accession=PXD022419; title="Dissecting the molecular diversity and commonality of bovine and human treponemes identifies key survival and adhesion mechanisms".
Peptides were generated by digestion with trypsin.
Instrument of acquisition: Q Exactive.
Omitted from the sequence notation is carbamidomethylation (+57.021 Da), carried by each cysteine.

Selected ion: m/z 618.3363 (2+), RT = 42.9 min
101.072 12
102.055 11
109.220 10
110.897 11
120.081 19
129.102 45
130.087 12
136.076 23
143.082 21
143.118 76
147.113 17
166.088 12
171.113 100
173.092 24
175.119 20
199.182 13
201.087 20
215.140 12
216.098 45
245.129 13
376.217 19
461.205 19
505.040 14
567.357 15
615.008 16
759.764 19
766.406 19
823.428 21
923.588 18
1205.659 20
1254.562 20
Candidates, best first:
#1 VAELGLNYSAAK (prob. 90%)
Modifications: none; Molecular formula: C55H90N14O18; Precursor error: +1.9 ppm; Source protein: PPM-type phosphatase domain-containing protein (HMPREF9195_01702, A0AA87NLA9); Residues the ladder does not order: V1-A2, E3-L4, L6-Y8, S9-A11
Fragment annotation:
147.11  y1 +K
376.22  y4 +SAA
766.41  y7 +LNY
823.43  y8 +G
171.11  b2 +VA
129.10  y1-H2O
130.09  y1-NH3
143.12  a2
143.08  AA internal
173.09  AE-CO internal
201.09  AE internal
102.06  immonium E
136.08  immonium Y